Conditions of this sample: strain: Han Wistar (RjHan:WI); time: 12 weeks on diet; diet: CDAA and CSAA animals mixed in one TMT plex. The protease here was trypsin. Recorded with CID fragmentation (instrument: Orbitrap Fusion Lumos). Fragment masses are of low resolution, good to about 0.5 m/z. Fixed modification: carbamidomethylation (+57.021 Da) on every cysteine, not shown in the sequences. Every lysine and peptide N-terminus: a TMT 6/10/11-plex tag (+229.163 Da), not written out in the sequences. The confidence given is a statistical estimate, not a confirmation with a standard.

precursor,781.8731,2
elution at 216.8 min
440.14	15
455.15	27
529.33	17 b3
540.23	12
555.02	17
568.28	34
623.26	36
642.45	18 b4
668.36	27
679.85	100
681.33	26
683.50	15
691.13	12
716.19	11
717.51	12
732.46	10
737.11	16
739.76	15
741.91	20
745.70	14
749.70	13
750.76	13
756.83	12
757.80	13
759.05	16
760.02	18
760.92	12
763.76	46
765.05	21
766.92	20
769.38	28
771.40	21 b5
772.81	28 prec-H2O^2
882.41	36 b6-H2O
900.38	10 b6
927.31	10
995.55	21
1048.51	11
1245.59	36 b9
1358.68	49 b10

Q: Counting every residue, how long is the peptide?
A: Length: 11 residues.

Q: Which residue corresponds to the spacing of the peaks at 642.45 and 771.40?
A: The distance between the peaks is 128.95, which fits the residue mass of glutamate (E), 129.04.

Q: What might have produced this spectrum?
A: EAVLEEDDDLW (99%)